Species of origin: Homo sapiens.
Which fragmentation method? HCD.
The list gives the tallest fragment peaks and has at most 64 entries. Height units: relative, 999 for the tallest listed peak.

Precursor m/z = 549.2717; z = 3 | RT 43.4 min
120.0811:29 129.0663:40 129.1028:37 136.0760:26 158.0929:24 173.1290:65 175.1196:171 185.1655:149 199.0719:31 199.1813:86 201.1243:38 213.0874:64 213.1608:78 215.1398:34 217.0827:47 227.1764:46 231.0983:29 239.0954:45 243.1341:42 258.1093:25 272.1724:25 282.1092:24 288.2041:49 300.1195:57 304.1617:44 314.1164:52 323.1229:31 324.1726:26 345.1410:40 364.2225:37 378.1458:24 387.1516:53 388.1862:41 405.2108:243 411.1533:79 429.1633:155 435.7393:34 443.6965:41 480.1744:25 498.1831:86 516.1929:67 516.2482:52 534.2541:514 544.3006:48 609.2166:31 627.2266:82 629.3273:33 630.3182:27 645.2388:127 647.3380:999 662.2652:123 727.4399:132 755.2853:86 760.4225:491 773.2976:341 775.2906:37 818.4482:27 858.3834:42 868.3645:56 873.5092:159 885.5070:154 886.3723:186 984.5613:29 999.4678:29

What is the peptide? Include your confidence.
PDSESEQLLLETER (0.99)

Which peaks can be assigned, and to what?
[(158.0929, "y1-NH3"), (175.1196, "y1"), (199.0719, "int(SE-H2O)"), (199.1813, "int(LL-CO)"), (213.0874, "b2"), (215.1398, "int(LE-CO)"), (217.0827, "int(SE)"), (227.1764, "int(LL)"), (231.0983, "int(ET)"), (243.1341, "int(LE)"), (258.1093, "int(EQ)"), (282.1092, "b3-H2O"), (300.1195, "b3"), (304.1617, "y2"), (324.1726, "y5++"), (345.1410, "int(SEQ)"), (388.1862, "y3-NH3"), (405.2108, "y3"), (411.1533, "b4-H2O"), (429.1633, "b4"), (498.1831, "b5-H2O"), (516.1929, "b5"), (516.2482, "y4-H2O"), (534.2541, "y4"), (627.2266, "b6-H2O"), (629.3273, "y5-H2O"), (645.2388, "b6"), (647.3380, "y5"), (755.2853, "b7-H2O"), (760.4225, "y6"), (773.2976, "b7"), (868.3645, "b8-H2O"), (873.5092, "y7"), (999.4678, "b9")]